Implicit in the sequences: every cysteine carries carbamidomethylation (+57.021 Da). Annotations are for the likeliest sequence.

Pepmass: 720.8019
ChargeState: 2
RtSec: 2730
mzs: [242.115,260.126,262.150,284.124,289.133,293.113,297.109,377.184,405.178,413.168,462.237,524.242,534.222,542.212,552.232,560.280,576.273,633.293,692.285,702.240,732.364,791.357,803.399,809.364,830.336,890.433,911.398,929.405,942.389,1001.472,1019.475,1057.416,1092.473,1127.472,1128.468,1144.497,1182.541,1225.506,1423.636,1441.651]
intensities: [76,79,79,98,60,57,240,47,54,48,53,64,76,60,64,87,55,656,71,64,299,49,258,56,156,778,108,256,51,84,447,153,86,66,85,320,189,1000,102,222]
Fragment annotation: 1225.506 -> y10, 1144.497 -> b10, 297.109 -> y2, 1057.416 -> y8, 284.124 -> int PAD, 1128.468 -> b10-NH3 isotope, 1127.472 -> b10-NH3, 702.240 -> int PADEEC, 542.212 -> int PADEE, 942.389 -> y7, 413.168 -> int PADE
Candidates, best first: {"TNPADEECKVYD": "90%"}
Modifications: only the fixed ones
Molecular formula: C59H89N15O25S
Matched intensity: 32%
Bond coverage: 4 of 11
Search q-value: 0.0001
Residues whose order the peaks leave open: T1-N2, P3-A4, E6-V10, Y11-D12

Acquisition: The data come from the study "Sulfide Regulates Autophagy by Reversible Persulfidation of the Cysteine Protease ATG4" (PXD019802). The sample was obtained from Arabidopsis thaliana. The study asks whether hydrogen sulfide controls autophagy in Arabidopsis through persulfidation of the cysteine protease ATG4. For proteomics, leaves of soil-grown wild-type plants sprayed with water or abscisic acid (ABA) for 0, 3 and 6 h were enriched for persulfidated proteins. Three biological replicates were analysed by DDA and SWATH-MS. The sample: genotype: wild type; material: leaf; treatment: abscisic acid; time: 3 h; medium: soil; extract: persulfidated proteins (tag-switch, streptavidin enrichment). Digestion enzyme: trypsin. For these measurements the instrument was TripleTOF 5600.